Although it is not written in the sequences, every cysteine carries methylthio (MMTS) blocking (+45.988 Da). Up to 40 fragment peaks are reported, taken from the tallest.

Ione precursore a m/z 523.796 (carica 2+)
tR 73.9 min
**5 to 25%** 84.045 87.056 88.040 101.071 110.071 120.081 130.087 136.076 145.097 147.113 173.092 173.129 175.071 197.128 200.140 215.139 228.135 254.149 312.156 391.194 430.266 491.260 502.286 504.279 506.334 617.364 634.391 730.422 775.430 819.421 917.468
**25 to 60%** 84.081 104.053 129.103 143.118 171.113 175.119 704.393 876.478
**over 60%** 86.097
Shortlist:
#1 AVTASILSER (99%)
Mods: none
Formula: C44H79N13O16
Theoretical neutral mass: 1045.5768 Da
Explained intensity: 53%
Protein match: 5-oxoprolinase (OXP1, P28273)
Location: 1216-1225
Taxon: Saccharomyces cerevisiae
Measured neutral mass: 1045.577 Da
Interpreted peaks: y1 (175.119), y3 (391.194), y4 (504.279), y5 (617.364), y6 (704.393), y7 (775.430), y8 (876.478), b2 (171.113), b3-H2O (254.149), a2 (143.118), int. TA-CO (145.097), int. TA (173.092), Imm-E-H2O (84.045), Imm-L/I (86.097)

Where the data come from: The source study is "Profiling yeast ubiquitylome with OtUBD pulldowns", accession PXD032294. Species: Saccharomyces cerevisiae. Sample details: material: whole cell lysate, affinity pulldown eluate; medium: YPD; time: mid-exponential phase. Protease for the digest: trypsin. The spectra were recorded on Q Exactive.